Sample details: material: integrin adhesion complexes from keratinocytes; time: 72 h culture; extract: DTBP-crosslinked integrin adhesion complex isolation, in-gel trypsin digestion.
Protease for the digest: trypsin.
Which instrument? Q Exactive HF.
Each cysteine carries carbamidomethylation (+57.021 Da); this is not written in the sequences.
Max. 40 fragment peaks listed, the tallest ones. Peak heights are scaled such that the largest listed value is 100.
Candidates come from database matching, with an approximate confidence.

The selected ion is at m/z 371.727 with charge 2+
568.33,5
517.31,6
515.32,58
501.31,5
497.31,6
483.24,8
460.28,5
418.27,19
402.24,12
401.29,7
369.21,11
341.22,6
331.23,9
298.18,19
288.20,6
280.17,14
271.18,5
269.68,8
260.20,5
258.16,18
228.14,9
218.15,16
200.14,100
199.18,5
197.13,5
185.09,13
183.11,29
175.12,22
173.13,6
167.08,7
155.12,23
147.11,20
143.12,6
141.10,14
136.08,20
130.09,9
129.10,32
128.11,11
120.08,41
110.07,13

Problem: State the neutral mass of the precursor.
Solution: Taking the proton mass 1.00728 off the m/z and then multiplying by 2 gives 741.439 Da.

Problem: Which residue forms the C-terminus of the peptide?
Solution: K, that is, lysine.

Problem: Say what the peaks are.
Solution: 147.11: y1 +K, 218.15: y2 +A, 331.23: y3 +L, 418.27: y4 +S, 515.32: y5 +P, 258.16: y5++, 228.14: b2 +NL, 129.10: y1-H2O, 130.09: y1-NH3, 497.31: y5-H2O, 200.14: a2, 167.08: internal-PS-H2O, 185.09: internal-PS, 280.17: internal-LPS-H2O, 298.18: internal-LPS, 369.21: internal-PSLA

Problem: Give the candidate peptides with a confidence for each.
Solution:
  NLPSLAK - 99%

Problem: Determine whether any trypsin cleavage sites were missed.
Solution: There are none.